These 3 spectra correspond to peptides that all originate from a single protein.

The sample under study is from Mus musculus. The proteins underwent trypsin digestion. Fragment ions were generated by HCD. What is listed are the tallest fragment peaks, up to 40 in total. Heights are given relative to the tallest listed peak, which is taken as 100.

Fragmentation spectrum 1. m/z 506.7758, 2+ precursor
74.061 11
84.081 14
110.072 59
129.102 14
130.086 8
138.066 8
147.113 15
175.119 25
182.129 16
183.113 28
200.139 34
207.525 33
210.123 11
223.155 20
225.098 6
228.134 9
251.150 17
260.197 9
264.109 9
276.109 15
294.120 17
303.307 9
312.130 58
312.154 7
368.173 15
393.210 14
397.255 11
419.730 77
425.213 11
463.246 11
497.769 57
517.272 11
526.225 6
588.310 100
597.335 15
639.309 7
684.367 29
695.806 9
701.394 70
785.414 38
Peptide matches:
1. QVTSAEHLK | 99%
Identified fragments:
74.06 imm. T
84.08 imm. K-NH3
110.07 imm. H
129.10 y1-H2O+
130.09 y1-NH3+
147.11 y1+
200.14 a2+
210.12 b2-H2O+
228.13 b2+
260.20 y2+
312.15 b3-NH3+
368.17 b7-H2O++
393.21 y7++
397.26 y3+
425.21 b8-NH3++
497.77 parent-H2O++
597.34 y5+
684.37 y6+
785.41 y7+

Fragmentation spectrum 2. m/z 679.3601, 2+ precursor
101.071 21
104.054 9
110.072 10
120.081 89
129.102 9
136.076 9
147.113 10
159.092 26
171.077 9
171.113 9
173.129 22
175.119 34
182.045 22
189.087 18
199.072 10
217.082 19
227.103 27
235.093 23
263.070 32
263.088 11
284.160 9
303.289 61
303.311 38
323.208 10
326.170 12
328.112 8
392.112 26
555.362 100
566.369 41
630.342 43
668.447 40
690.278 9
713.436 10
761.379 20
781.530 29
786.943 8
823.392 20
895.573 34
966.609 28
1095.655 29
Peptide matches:
1. DM[Oxidation]EANLLPGLLR | 99%
Identified fragments:
104.05 imm. M
175.12 y1+
199.07 b2-CH4SO+
263.07 b2+
328.11 b3-CH4SO+
392.11 b3+
555.36 y5+
668.45 y6+
690.28 b6+
781.53 y7+
895.57 y8+
966.61 y9+
1095.66 y10+

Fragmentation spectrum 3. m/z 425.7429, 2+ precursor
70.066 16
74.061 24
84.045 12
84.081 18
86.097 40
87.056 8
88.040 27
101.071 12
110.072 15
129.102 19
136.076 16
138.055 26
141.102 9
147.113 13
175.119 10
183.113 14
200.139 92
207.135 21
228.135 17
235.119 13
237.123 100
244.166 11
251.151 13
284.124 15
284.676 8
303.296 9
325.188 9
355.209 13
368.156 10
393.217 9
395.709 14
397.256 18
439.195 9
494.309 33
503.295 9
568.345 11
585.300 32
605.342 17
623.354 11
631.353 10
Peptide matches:
1. NIEPHLK | 90%
Identified fragments:
70.07 imm. P
84.05 imm. E-H2O
84.08 imm. K-NH3
86.10 imm. L/I
87.06 a1+
110.07 imm. H
129.10 y1-H2O+
147.11 y1+
200.14 a2+
228.14 b2+
397.26 y3+
494.31 y4+
605.34 y5-H2O+
623.35 y5+

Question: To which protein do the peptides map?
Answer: Origin recognition complex subunit 5 (Orc5, Q9WUV0).

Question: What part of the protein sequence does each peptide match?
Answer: QVTSAEHLK (108-116), DMEANLLPGLLR (132-143), NIEPHLK (256-262).

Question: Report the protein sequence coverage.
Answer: Residue count: 28 covered of 435 total (6%).